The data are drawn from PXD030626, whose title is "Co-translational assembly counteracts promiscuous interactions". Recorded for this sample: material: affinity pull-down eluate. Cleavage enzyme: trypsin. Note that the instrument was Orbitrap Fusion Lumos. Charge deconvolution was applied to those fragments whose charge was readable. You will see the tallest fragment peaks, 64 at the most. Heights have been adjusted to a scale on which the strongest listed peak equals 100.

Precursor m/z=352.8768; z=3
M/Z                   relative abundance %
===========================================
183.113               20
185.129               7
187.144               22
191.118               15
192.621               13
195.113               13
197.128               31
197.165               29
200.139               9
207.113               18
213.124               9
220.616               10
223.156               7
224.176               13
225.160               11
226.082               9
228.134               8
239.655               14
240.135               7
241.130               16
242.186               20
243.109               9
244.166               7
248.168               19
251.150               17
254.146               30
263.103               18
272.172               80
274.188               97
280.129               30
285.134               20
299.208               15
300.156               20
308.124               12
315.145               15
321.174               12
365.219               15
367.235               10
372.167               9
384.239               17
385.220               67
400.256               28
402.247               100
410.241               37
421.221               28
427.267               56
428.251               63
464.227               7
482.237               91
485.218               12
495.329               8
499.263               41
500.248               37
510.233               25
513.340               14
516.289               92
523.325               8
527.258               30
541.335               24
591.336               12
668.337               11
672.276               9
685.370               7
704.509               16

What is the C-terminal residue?
R = arginine.

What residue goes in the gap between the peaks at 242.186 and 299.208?
Between the peaks lies a gap of 57.022, matching glycine (G), for which the residue mass is 57.021.

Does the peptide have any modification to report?
No modifications to list.

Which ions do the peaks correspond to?
274.188 -> y2 +VR, 402.247 -> y3 +Q, 516.289 -> y4 +N, 242.186 -> b2 +KL, 299.208 -> b3 +G, 428.251 -> b4 +E, 541.335 -> b5 +I, 385.220 -> y3-17, 499.263 -> y4-17, 224.176 -> b2-18, 225.160 -> b2-17, 410.241 -> b4-18, 523.325 -> b5-18, 400.256 -> a4, 513.340 -> a5, 300.156 -> internal-LGE

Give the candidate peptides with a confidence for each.
KLGEINQVR
Match confidence: high